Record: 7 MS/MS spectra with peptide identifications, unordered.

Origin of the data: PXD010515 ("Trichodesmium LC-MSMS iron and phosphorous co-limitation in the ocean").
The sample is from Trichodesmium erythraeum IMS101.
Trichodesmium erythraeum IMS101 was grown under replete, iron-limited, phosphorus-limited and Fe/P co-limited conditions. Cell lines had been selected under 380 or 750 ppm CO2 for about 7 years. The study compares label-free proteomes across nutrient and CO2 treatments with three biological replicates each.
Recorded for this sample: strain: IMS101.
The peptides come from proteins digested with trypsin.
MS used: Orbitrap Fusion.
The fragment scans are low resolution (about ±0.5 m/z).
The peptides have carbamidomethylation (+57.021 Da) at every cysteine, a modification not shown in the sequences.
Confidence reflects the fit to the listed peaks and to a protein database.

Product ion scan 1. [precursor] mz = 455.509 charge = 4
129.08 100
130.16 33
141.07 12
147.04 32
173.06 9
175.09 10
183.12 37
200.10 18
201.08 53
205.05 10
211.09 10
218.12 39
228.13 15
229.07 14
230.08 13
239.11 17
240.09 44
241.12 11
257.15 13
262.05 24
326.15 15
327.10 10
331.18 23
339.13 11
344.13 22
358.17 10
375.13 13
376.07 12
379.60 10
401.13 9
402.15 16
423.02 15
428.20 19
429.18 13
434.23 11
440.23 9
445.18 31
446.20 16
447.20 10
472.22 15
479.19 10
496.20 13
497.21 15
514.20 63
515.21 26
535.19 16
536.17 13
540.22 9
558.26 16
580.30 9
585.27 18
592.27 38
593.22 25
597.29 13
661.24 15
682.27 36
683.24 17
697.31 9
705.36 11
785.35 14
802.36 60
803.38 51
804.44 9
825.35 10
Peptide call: KQSLGM(ox)VEKPIFNLAK
Confidence: firm
Backbone bonds with an ion: 12 of 15
Protein: Uncharacterized protein (Tery_3815, Q10Y15)
Protein positions: 38-53
Protein's organism: Trichodesmium erythraeum
Peak identities:
129.08 100 [y1-H2O or b2++]
130.16 33 [unknown]
141.07 12 [unknown]
147.04 32 [y1]
173.06 9 [unknown]
175.09 10 [unknown]
183.12 37 [unknown]
200.10 18 [y2-H2O]
201.08 53 [y2-NH3]
205.05 10 [unknown]
211.09 10 [unknown]
218.12 39 [y2]
228.13 15 [unknown]
229.07 14 [unknown]
230.08 13 [unknown]
239.11 17 [b2-H2O]
240.09 44 [b2-NH3]
241.12 11 [unknown]
257.15 13 [b2]
262.05 24 [unknown]
326.15 15 [b3-H2O]
327.10 10 [unknown]
331.18 23 [y3]
339.13 11 [unknown]
344.13 22 [b3]
358.17 10 [unknown]
375.13 13 [unknown]
376.07 12 [unknown]
379.60 10 [unknown]
401.13 9 [unknown]
402.15 16 [unknown]
423.02 15 [unknown]
428.20 19 [y4-NH3]
429.18 13 [unknown]
434.23 11 [unknown]
440.23 9 [b4-NH3]
445.18 31 [y4]
446.20 16 [unknown]
447.20 10 [unknown]
472.22 15 [unknown]
479.19 10 [unknown]
496.20 13 [b5-H2O]
497.21 15 [b5-NH3 or b13+++]
514.20 63 [b5]
515.21 26 [b5 isotope]
535.19 16 [unknown]
536.17 13 [unknown]
540.22 9 [unknown]
558.26 16 [unknown]
580.30 9 [y10++]
585.27 18 [unknown]
592.27 38 [y5]
593.22 25 [unknown]
597.29 13 [unknown]
661.24 15 [b6]
682.27 36 [y12++]
683.24 17 [unknown]
697.31 9 [unknown]
705.36 11 [y6]
785.35 14 [y7-NH3]
802.36 60 [y7]
803.38 51 [unknown]
804.44 9 [unknown]
825.35 10 [unknown]

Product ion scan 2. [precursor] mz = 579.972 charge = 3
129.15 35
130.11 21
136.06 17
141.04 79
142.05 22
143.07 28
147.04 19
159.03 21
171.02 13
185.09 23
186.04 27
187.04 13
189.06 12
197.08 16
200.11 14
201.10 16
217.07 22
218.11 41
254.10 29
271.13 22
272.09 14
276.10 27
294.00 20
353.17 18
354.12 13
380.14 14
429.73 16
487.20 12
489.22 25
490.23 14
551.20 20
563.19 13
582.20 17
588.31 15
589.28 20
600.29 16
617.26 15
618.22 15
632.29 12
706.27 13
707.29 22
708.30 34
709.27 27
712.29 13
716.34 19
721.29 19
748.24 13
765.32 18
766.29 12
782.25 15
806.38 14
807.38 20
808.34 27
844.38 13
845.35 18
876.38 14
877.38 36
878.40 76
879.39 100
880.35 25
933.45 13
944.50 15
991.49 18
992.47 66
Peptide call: GAGLGANHQTGWTGLVAK
Confidence: good
Backbone bonds with an ion: 6 of 17
Protein: Uncharacterized protein (Tery_1943, Q113X7)
Protein positions: 862-879
Protein's organism: Trichodesmium erythraeum
Peak identities:
129.15 35 [b2 or y1-H2O]
130.11 21 [unknown]
136.06 17 [unknown]
141.04 79 [unknown]
142.05 22 [unknown]
143.07 28 [unknown]
147.04 19 [y1]
159.03 21 [W immonium]
171.02 13 [unknown]
185.09 23 [unknown]
186.04 27 [b3]
187.04 13 [unknown]
189.06 12 [unknown]
197.08 16 [unknown]
200.11 14 [y2-H2O]
201.10 16 [y2-NH3]
217.07 22 [unknown]
218.11 41 [y2]
254.10 29 [unknown]
271.13 22 [unknown]
272.09 14 [unknown]
276.10 27 [unknown]
294.00 20 [unknown]
353.17 18 [unknown]
354.12 13 [unknown]
380.14 14 [unknown]
429.73 16 [unknown]
487.20 12 [y5]
489.22 25 [unknown]
490.23 14 [unknown]
551.20 20 [unknown]
563.19 13 [unknown]
582.20 17 [unknown]
588.31 15 [y6]
589.28 20 [unknown]
600.29 16 [unknown]
617.26 15 [unknown]
618.22 15 [unknown]
632.29 12 [unknown]
706.27 13 [unknown]
707.29 22 [unknown]
708.30 34 [unknown]
709.27 27 [unknown]
712.29 13 [unknown]
716.34 19 [unknown]
721.29 19 [unknown]
748.24 13 [unknown]
765.32 18 [unknown]
766.29 12 [unknown]
782.25 15 [unknown]
806.38 14 [b9]
807.38 20 [unknown]
808.34 27 [unknown]
844.38 13 [unknown]
845.35 18 [unknown]
876.38 14 [unknown]
877.38 36 [unknown]
878.40 76 [unknown]
879.39 100 [unknown]
880.35 25 [unknown]
933.45 13 [unknown]
944.50 15 [unknown]
991.49 18 [unknown]
992.47 66 [unknown]

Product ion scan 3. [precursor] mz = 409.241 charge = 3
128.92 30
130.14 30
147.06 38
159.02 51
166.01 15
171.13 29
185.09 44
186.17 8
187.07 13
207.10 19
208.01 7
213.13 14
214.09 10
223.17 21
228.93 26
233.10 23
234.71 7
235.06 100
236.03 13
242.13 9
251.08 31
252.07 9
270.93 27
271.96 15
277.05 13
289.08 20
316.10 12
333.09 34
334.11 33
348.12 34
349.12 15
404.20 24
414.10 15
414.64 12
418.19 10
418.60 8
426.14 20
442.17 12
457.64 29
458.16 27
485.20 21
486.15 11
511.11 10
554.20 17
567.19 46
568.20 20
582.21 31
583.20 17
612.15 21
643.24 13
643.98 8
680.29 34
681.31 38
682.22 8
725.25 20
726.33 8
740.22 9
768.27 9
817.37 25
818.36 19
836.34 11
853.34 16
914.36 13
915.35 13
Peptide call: LVVPHLYAWK
Confidence: firm
Backbone bonds with an ion: 8 of 9
Protein: Oxidoreductase, molybdopterin binding (Tery_2603, Q111M6)
Protein positions: 150-159
Protein's organism: Trichodesmium erythraeum
Peak identities:
128.92 30 [unknown]
130.14 30 [unknown]
147.06 38 [y1]
159.02 51 [W immonium]
166.01 15 [unknown]
171.13 29 [unknown]
185.09 44 [a2]
186.17 8 [unknown]
187.07 13 [unknown]
207.10 19 [unknown]
208.01 7 [unknown]
213.13 14 [b2]
214.09 10 [unknown]
223.17 21 [unknown]
228.93 26 [unknown]
233.10 23 [unknown]
234.71 7 [unknown]
235.06 100 [unknown]
236.03 13 [unknown]
242.13 9 [unknown]
251.08 31 [unknown]
252.07 9 [unknown]
270.93 27 [unknown]
271.96 15 [unknown]
277.05 13 [unknown]
289.08 20 [unknown]
316.10 12 [y2-NH3]
333.09 34 [y2]
334.11 33 [unknown]
348.12 34 [unknown]
349.12 15 [unknown]
404.20 24 [y3]
414.10 15 [unknown]
414.64 12 [unknown]
418.19 10 [unknown]
418.60 8 [unknown]
426.14 20 [unknown]
442.17 12 [unknown]
457.64 29 [y7++]
458.16 27 [unknown]
485.20 21 [unknown]
486.15 11 [unknown]
511.11 10 [unknown]
554.20 17 [unknown]
567.19 46 [y4]
568.20 20 [y4 isotope]
582.21 31 [unknown]
583.20 17 [unknown]
612.15 21 [unknown]
643.24 13 [unknown]
643.98 8 [unknown]
680.29 34 [y5]
681.31 38 [unknown]
682.22 8 [unknown]
725.25 20 [unknown]
726.33 8 [unknown]
740.22 9 [unknown]
768.27 9 [unknown]
817.37 25 [y6]
818.36 19 [unknown]
836.34 11 [unknown]
853.34 16 [unknown]
914.36 13 [y7]
915.35 13 [unknown]

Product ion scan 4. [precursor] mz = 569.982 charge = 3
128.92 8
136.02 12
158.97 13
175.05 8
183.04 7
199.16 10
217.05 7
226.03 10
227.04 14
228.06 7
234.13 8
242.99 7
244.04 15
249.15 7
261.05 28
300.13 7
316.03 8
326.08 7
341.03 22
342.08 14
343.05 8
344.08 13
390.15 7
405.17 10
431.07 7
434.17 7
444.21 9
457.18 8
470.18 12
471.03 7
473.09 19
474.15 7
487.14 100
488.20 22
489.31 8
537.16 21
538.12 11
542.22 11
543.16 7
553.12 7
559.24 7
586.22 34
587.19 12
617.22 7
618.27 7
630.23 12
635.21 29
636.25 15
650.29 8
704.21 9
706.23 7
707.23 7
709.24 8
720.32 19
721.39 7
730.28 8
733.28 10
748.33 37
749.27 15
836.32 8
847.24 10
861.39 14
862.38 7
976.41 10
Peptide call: KYTEILLNFVPENK
Confidence: firm
Backbone bonds with an ion: 8 of 13
Protein: protein O-GlcNAc transferase (Tery_2387, Q112G9)
Protein positions: 221-234
Protein's organism: Trichodesmium erythraeum
Peak identities:
128.92 8 [y1-H2O]
136.02 12 [Y immonium]
158.97 13 [unknown]
175.05 8 [unknown]
183.04 7 [unknown]
199.16 10 [unknown]
217.05 7 [unknown]
226.03 10 [unknown]
227.04 14 [unknown]
228.06 7 [unknown]
234.13 8 [unknown]
242.99 7 [y2-H2O]
244.04 15 [y2-NH3 or y4++]
249.15 7 [unknown]
261.05 28 [y2]
300.13 7 [unknown]
316.03 8 [unknown]
326.08 7 [unknown]
341.03 22 [unknown]
342.08 14 [unknown]
343.05 8 [unknown]
344.08 13 [unknown]
390.15 7 [y3]
405.17 10 [unknown]
431.07 7 [b7++]
434.17 7 [unknown]
444.21 9 [unknown]
457.18 8 [unknown]
470.18 12 [y4-NH3]
471.03 7 [unknown]
473.09 19 [unknown]
474.15 7 [unknown]
487.14 100 [y4]
488.20 22 [unknown]
489.31 8 [unknown]
537.16 21 [y9++]
538.12 11 [unknown]
542.22 11 [unknown]
543.16 7 [unknown]
553.12 7 [unknown]
559.24 7 [unknown]
586.22 34 [y5]
587.19 12 [y5 isotope]
617.22 7 [b5-H2O]
618.27 7 [b5-NH3]
630.23 12 [unknown]
635.21 29 [b5]
636.25 15 [b5 isotope]
650.29 8 [unknown]
704.21 9 [unknown]
706.23 7 [unknown]
707.23 7 [unknown]
709.24 8 [unknown]
720.32 19 [a6]
721.39 7 [unknown]
730.28 8 [b6-H2O]
733.28 10 [y6]
748.33 37 [b6]
749.27 15 [b6 isotope]
836.32 8 [unknown]
847.24 10 [y7]
861.39 14 [b7]
862.38 7 [b7 isotope]
976.41 10 [unknown]

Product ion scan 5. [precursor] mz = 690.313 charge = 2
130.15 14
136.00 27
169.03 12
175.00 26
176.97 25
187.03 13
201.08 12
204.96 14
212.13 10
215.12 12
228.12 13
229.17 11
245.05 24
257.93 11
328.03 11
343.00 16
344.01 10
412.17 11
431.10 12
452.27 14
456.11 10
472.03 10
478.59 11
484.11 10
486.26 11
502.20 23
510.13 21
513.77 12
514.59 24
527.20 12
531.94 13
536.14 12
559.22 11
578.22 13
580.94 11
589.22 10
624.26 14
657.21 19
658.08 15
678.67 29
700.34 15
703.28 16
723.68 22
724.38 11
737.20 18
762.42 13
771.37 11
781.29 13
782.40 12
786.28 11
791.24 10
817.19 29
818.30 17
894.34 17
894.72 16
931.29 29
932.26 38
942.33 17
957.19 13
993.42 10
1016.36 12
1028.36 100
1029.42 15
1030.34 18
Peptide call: GFFPNCFTSFR
Confidence: firm
Backbone bonds with an ion: 7 of 10
Protein: Methionyl-tRNA formyltransferase (fmt, Q114P5)
Protein positions: 229-239
Protein's organism: Trichodesmium erythraeum
Peak identities:
130.15 14 [unknown]
136.00 27 [unknown]
169.03 12 [unknown]
175.00 26 [y1]
176.97 25 [a2]
187.03 13 [b2-H2O]
201.08 12 [unknown]
204.96 14 [b2]
212.13 10 [unknown]
215.12 12 [unknown]
228.12 13 [unknown]
229.17 11 [unknown]
245.05 24 [unknown]
257.93 11 [unknown]
328.03 11 [unknown]
343.00 16 [unknown]
344.01 10 [unknown]
412.17 11 [unknown]
431.10 12 [b4-H2O]
452.27 14 [unknown]
456.11 10 [unknown]
472.03 10 [unknown]
478.59 11 [unknown]
484.11 10 [unknown]
486.26 11 [unknown]
502.20 23 [unknown]
510.13 21 [y4]
513.77 12 [unknown]
514.59 24 [y8++]
527.20 12 [unknown]
531.94 13 [unknown]
536.14 12 [unknown]
559.22 11 [unknown]
578.22 13 [unknown]
580.94 11 [unknown]
589.22 10 [unknown]
624.26 14 [unknown]
657.21 19 [y5]
658.08 15 [unknown]
678.67 29 [unknown]
700.34 15 [unknown]
703.28 16 [unknown]
723.68 22 [unknown]
724.38 11 [unknown]
737.20 18 [unknown]
762.42 13 [unknown]
771.37 11 [unknown]
781.29 13 [unknown]
782.40 12 [unknown]
786.28 11 [unknown]
791.24 10 [unknown]
817.19 29 [y6]
818.30 17 [y6 isotope]
894.34 17 [unknown]
894.72 16 [unknown]
931.29 29 [y7]
932.26 38 [unknown]
942.33 17 [unknown]
957.19 13 [unknown]
993.42 10 [unknown]
1016.36 12 [unknown]
1028.36 100 [y8]
1029.42 15 [y8 isotope]
1030.34 18 [unknown]

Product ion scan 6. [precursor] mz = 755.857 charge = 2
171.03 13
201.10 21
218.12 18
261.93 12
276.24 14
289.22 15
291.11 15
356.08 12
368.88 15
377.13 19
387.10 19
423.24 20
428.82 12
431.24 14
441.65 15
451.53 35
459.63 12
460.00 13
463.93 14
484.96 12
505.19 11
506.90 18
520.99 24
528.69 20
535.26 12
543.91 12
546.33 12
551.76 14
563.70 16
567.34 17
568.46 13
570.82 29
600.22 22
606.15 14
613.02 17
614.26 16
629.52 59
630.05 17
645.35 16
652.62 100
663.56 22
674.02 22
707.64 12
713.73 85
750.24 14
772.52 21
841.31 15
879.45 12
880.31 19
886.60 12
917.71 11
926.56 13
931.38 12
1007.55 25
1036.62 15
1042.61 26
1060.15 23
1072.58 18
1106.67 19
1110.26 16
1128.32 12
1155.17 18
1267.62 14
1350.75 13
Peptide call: SSTEVQQM(ox)VTDAAK
Confidence: good
Backbone bonds with an ion: 7 of 13
Protein: Uncharacterized protein (Tery_2373, Q112I1)
Protein positions: 135-148
Protein's organism: Trichodesmium erythraeum
Peak identities:
171.03 13 [unknown]
201.10 21 [y2-NH3]
218.12 18 [y2]
261.93 12 [unknown]
276.24 14 [b3]
289.22 15 [y3]
291.11 15 [unknown]
356.08 12 [unknown]
368.88 15 [unknown]
377.13 19 [a4]
387.10 19 [b4-H2O or y4-NH3]
423.24 20 [unknown]
428.82 12 [unknown]
431.24 14 [unknown]
441.65 15 [unknown]
451.53 35 [unknown]
459.63 12 [unknown]
460.00 13 [unknown]
463.93 14 [unknown]
484.96 12 [unknown]
505.19 11 [y5]
506.90 18 [unknown]
520.99 24 [unknown]
528.69 20 [unknown]
535.26 12 [unknown]
543.91 12 [unknown]
546.33 12 [unknown]
551.76 14 [unknown]
563.70 16 [unknown]
567.34 17 [unknown]
568.46 13 [unknown]
570.82 29 [unknown]
600.22 22 [unknown]
606.15 14 [unknown]
613.02 17 [unknown]
614.26 16 [unknown]
629.52 59 [unknown]
630.05 17 [unknown]
645.35 16 [unknown]
652.62 100 [unknown]
663.56 22 [unknown]
674.02 22 [unknown]
707.64 12 [unknown]
713.73 85 [unknown]
750.24 14 [unknown]
772.52 21 [unknown]
841.31 15 [unknown]
879.45 12 [y8]
880.31 19 [unknown]
886.60 12 [unknown]
917.71 11 [unknown]
926.56 13 [unknown]
931.38 12 [unknown]
1007.55 25 [y9]
1036.62 15 [unknown]
1042.61 26 [unknown]
1060.15 23 [unknown]
1072.58 18 [unknown]
1106.67 19 [y10]
1110.26 16 [unknown]
1128.32 12 [unknown]
1155.17 18 [unknown]
1267.62 14 [unknown]
1350.75 13 [unknown]

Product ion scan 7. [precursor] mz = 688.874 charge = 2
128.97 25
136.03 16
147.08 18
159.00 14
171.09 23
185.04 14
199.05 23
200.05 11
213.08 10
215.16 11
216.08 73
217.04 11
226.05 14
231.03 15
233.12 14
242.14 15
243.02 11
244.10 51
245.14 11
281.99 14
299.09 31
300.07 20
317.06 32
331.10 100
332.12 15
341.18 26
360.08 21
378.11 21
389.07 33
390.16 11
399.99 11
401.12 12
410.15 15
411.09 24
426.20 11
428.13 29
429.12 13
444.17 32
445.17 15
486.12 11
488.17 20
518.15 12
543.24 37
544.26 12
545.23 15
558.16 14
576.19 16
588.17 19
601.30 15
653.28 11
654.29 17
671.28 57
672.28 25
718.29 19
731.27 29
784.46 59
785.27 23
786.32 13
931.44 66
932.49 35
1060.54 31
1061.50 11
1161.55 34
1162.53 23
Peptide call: TNTEFIQVISPK
Confidence: firm
Backbone bonds with an ion: 10 of 11
Protein: Diaminopimelate epimerase (dapF, Q116P1)
Protein positions: 194-205
Protein's organism: Trichodesmium erythraeum
Peak identities:
128.97 25 [y1-H2O]
136.03 16 [unknown]
147.08 18 [y1]
159.00 14 [unknown]
171.09 23 [unknown]
185.04 14 [unknown]
199.05 23 [b2-NH3]
200.05 11 [unknown]
213.08 10 [unknown]
215.16 11 [unknown]
216.08 73 [b2]
217.04 11 [unknown]
226.05 14 [y2-H2O]
231.03 15 [unknown]
233.12 14 [unknown]
242.14 15 [unknown]
243.02 11 [unknown]
244.10 51 [y2]
245.14 11 [unknown]
281.99 14 [unknown]
299.09 31 [b3-H2O]
300.07 20 [unknown]
317.06 32 [b3]
331.10 100 [y3]
332.12 15 [unknown]
341.18 26 [unknown]
360.08 21 [unknown]
378.11 21 [unknown]
389.07 33 [unknown]
390.16 11 [unknown]
399.99 11 [unknown]
401.12 12 [unknown]
410.15 15 [unknown]
411.09 24 [unknown]
426.20 11 [y4-H2O]
428.13 29 [b4-H2O]
429.12 13 [unknown]
444.17 32 [y4]
445.17 15 [unknown]
486.12 11 [unknown]
488.17 20 [unknown]
518.15 12 [unknown]
543.24 37 [y5]
544.26 12 [y5 isotope]
545.23 15 [unknown]
558.16 14 [unknown]
576.19 16 [b5-NH3]
588.17 19 [unknown]
601.30 15 [unknown]
653.28 11 [y6-H2O]
654.29 17 [y6-NH3]
671.28 57 [y6]
672.28 25 [y6 isotope]
718.29 19 [unknown]
731.27 29 [unknown]
784.46 59 [y7]
785.27 23 [y7 isotope]
786.32 13 [unknown]
931.44 66 [y8]
932.49 35 [y8 isotope]
1060.54 31 [y9]
1061.50 11 [y9 isotope]
1161.55 34 [y10]
1162.53 23 [y10 isotope]